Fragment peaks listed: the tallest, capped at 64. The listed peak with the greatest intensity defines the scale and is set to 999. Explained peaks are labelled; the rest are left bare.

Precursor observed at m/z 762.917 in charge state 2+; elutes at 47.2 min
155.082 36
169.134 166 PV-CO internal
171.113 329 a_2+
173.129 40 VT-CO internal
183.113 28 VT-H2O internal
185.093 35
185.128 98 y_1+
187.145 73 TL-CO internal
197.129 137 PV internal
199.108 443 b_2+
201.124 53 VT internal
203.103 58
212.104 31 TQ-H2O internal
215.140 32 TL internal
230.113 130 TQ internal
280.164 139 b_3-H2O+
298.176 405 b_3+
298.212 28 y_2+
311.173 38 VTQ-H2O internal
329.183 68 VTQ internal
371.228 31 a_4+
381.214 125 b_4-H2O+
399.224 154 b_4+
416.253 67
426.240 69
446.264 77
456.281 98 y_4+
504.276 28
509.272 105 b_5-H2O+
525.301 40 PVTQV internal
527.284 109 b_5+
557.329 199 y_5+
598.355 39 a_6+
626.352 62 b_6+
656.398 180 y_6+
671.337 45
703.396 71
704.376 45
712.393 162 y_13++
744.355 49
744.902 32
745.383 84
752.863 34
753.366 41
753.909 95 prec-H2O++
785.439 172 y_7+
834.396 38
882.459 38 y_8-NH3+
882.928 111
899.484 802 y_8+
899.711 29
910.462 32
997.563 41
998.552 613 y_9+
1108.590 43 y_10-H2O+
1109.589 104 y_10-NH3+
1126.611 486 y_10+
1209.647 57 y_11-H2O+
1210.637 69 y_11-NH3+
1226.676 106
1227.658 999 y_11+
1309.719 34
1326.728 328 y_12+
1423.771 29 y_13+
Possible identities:
- TPVTQVNEVTGTLR(+10.01) [near certain]
Modified residues: a heavy SILAC label on R14
Formula: C58[13C]6H111N15[15N]4O23
Bond coverage: 12 of 13
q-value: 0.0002
Protein match: Large ribosomal subunit protein mL49 (MRPL49, Q13405)
Protein positions: 135-148
Residues whose order the peaks leave open: G11-T12

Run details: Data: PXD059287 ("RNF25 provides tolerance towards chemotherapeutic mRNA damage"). Species sampled: Homo sapiens. Experimental condition: strain: HAP1; material: cells; dose: 5 µM; time: 4 hours; extract: diGly (ubiquitin remnant) peptide enrichment. Digest: trypsin. The spectra come from Q Exactive Plus, and fragmentation was by HCD.